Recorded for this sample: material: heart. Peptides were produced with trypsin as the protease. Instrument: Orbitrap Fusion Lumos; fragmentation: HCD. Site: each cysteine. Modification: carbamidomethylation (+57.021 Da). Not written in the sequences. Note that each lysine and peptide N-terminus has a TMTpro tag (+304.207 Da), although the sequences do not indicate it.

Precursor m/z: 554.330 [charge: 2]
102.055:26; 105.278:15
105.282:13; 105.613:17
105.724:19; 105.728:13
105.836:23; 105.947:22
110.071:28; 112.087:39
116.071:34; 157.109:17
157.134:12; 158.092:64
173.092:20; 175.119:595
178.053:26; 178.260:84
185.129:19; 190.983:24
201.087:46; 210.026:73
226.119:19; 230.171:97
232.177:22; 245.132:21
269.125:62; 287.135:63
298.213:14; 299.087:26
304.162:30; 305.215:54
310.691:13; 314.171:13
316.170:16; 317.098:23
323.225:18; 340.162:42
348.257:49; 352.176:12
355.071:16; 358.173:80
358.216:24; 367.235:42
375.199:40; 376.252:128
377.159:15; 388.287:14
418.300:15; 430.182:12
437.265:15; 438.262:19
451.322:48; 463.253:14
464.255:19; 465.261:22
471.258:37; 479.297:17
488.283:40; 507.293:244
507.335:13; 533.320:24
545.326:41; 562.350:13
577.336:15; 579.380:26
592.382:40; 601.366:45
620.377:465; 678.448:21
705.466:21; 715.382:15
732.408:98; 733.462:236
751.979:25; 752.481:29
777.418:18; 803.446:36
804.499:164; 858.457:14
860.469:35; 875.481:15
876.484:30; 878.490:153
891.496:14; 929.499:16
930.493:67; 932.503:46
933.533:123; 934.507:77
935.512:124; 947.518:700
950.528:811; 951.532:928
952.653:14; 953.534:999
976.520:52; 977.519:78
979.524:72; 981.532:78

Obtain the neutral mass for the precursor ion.
1106.645 Da, where the mass equals 2 times (m/z − 1.00728).

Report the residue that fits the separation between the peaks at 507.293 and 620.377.
The observed gap, 113.084, agrees with the residue mass of leucine or isoleucine (L/I), 113.084.

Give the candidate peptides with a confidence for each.
  AMILAER	very high

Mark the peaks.
y1 at 175.12; b3 at 620.38; b2 at 507.29; b4 at 733.46; b5 at 804.50; b1 at 376.25; b6 at 933.53; y6 at 732.41; y3-NH3 at 358.17; y1-NH3 at 158.09; y2-NH3 at 287.14; tag ion at 305.22; a1 at 348.26; y5 at 601.37; precursor-H2O²⁺ at 545.33; a3 at 592.38; y3 at 375.20; y4 at 488.28; R-NH3 immonium at 112.09; y4-NH3 at 471.26; y2 at 304.16; E immonium at 102.06; internal MIL at 358.22; a4 at 705.47; a2 at 479.30; y1-H2O at 157.11; y6-NH3 at 715.38; internal ILA at 298.21; internal LAE at 314.17